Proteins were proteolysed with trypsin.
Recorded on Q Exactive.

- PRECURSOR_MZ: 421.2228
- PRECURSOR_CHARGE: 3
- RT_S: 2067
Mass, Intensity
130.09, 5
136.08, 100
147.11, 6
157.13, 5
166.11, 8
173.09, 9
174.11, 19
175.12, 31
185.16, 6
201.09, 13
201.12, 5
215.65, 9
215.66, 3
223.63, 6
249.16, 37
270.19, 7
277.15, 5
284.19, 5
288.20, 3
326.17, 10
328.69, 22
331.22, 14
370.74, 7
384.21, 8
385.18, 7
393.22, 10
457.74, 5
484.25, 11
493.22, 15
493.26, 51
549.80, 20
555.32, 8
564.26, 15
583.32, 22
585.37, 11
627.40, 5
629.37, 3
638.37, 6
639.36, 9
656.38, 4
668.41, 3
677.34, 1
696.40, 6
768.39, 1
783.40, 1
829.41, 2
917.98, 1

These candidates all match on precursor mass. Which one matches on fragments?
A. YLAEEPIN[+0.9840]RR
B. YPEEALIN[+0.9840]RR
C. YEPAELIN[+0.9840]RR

The answer is A. How many b and y ions does each candidate match? 11 for A, 5 for B and 5 for C.

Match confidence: 0.99
Peak annotations: 136.08 (immonium Y); 166.11 (y2^2); 173.09 (int. AE-CO); 175.12 (y1); 201.09 (int. AE); 223.63 (y3^2); 249.16 (a2); 277.15 (b2); 326.17 (int. PIN[+0.9840]); 328.69 (y5^2); 331.22 (y2); 384.21 (y6-H2O^2); 393.22 (y6^2); 457.74 (y7^2); 484.25 (y8-H2O^2); 493.26 (y8^2); 549.80 (y9^2); 639.36 (y5-NH3); 656.38 (y5); 768.39 (y6-NH3)